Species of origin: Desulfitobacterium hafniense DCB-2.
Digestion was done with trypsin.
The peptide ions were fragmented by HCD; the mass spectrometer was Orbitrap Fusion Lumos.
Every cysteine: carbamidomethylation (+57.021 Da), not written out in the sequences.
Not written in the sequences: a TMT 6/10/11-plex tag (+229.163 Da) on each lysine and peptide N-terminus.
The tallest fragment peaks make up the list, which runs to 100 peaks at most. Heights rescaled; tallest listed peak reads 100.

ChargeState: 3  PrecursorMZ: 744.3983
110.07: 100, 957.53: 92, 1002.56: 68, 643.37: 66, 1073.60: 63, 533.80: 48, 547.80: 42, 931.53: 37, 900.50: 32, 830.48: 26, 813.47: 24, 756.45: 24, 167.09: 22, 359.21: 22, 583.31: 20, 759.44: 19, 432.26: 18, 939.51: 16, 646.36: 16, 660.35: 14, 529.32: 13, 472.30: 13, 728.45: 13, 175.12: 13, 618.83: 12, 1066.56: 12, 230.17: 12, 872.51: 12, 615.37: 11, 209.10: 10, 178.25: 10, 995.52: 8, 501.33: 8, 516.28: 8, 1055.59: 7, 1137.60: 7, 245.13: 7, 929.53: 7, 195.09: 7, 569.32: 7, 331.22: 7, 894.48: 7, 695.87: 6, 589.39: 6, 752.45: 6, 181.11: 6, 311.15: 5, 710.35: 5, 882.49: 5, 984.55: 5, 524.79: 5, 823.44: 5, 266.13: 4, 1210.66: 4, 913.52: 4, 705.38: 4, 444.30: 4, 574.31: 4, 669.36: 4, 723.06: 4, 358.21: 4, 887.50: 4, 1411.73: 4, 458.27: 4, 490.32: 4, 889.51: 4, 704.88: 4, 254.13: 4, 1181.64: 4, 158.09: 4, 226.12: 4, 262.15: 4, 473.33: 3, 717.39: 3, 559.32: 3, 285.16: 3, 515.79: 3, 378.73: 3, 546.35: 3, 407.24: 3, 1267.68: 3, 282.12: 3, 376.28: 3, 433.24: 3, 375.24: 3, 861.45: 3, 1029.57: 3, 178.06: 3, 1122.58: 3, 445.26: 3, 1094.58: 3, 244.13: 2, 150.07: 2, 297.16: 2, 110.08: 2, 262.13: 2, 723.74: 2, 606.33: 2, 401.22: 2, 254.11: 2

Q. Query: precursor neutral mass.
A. Taking the proton mass 1.00728 off the m/z and then multiplying by 3 gives 2230.173 Da.

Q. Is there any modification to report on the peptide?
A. Yes, this peptide carries oxidation on M17.

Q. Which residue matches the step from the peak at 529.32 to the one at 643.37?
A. The two peaks differ by 114.05; this matches asparagine (N), residue mass 114.04.

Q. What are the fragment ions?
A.
m/z 175.12: y1+ +R
m/z 262.15: y2+ +S
m/z 375.24: y3+ +L
m/z 710.35: y6+ +STM(+15.99)
m/z 823.44: y7+ +L
m/z 894.48: y8+ +A
m/z 995.52: y9+ +T
m/z 1066.56: y10+ +A
m/z 1137.60: y11+ +A
m/z 359.21: b1+ +E
m/z 472.30: b2+ +I
m/z 529.32: b3+ +G
m/z 643.37: b4+ +N
m/z 756.45: b5+ +I
m/z 813.47: b6+ +G
m/z 900.50: b7+ +S
m/z 957.53: b8+ +G
m/z 1094.58: b9+ +H
m/z 547.80: b9++
m/z 583.31: b10++ +A
m/z 618.83: b11++ +A
m/z 669.36: b12++ +T
m/z 704.88: b13++ +A
m/z 158.09: y1-NH3+
m/z 245.13: y2-NH3+
m/z 358.21: y3-NH3+
m/z 458.27: y4-CH4SO+
m/z 559.32: y5-CH4SO+
m/z 646.36: y6-CH4SO+
m/z 759.44: y7-CH4SO+
m/z 830.48: y8-CH4SO+
m/z 931.53: y9-CH4SO+
m/z 1002.56: y10-CH4SO+
m/z 1073.60: y11-CH4SO+
m/z 1210.66: y12-CH4SO+
m/z 1267.68: y13-CH4SO+
m/z 1411.73: y15-CH4SO+
m/z 882.49: b7-H2O+
m/z 939.51: b8-H2O+
m/z 574.31: b10-H2O++
m/z 660.35: b12-H2O++
m/z 695.87: b13-H2O++
m/z 331.22: a1+
m/z 444.30: a2+
m/z 501.33: a3+
m/z 615.37: a4+
m/z 728.45: a5+
m/z 872.51: a7+
m/z 929.53: a8+
m/z 723.06: precursor-CH4SO+++
m/z 167.09: int(GH-CO)
m/z 181.11: int(HA-CO)
m/z 195.09: int(GH)
m/z 209.10: int(HA)
m/z 226.12: int(AAT-H2O)
m/z 244.13: int(AAT)
m/z 266.13: int(GHA)
m/z 282.12: int(SGH)
m/z 285.16: int(IGN)
m/z 110.07: immonium H
m/z 230.17: cleaved tag
m/z 705.38: b13++ 13C

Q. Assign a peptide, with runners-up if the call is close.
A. EIGNIGSGHAATALSTM(+15.99)LSR
Posterior probability: 99%
Not ruled out: n/a

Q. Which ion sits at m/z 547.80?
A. The peak at m/z 547.80 is the ion b9++, which here means the first 9 residues (EIGNIGSGH), charge 2+.